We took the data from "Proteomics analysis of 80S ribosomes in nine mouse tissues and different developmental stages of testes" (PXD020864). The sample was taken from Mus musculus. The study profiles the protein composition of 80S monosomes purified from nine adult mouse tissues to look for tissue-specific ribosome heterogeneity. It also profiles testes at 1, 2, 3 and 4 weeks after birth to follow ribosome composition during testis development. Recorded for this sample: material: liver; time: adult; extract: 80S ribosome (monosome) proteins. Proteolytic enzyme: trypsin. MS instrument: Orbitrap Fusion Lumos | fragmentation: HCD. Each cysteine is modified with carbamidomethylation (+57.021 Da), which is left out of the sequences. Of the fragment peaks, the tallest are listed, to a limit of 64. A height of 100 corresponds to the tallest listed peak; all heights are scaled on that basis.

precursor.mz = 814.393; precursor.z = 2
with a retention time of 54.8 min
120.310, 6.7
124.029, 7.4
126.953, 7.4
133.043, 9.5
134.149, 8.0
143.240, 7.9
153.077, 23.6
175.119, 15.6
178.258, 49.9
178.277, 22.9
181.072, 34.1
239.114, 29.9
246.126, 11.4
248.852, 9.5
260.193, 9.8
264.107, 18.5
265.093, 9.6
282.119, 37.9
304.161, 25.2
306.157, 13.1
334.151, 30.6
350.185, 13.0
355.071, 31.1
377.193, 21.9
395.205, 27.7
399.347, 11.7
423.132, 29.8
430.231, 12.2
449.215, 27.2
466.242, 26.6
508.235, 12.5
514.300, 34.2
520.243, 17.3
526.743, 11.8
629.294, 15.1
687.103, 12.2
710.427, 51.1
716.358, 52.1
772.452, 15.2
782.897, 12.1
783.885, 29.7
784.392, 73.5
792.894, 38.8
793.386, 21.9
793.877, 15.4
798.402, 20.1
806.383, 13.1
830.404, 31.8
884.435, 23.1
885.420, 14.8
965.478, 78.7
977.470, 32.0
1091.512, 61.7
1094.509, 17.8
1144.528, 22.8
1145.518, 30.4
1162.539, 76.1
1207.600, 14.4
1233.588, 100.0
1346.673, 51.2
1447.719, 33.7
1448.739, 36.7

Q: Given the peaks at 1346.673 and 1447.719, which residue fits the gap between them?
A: The gap comes to 101.046. The residue that fits is threonine (T), residue mass 101.048.

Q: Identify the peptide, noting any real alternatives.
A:
1. (carb)-HTLAANFNPVSEER - 0.85
2. something else - 0.15

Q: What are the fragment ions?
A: a1+ 153.08 | y1+ 175.12 | b1+ 181.07 | b2-H2O+ 264.11 | b2+ 282.12 | y2+ 304.16 | b3-H2O+ 377.19 | b3+ 395.21 | b4+ 466.24 | y6+ 716.36 | y7+ 830.40 | y8+ 977.47 | y9+ 1091.51 | y10-NH3+ 1145.52 | y11+ 1233.59 | y12+ 1346.67 | y13+ 1447.72

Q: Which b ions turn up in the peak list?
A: b1, b2, b3 and b4.

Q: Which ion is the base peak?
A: The ion y11+ accounts for m/z 1233.588: the last 11 residues (AANFNPVSEER), charge 1+.

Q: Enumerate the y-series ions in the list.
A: y1, y2, y6, y7, y8, y9, y11, y12 and y13.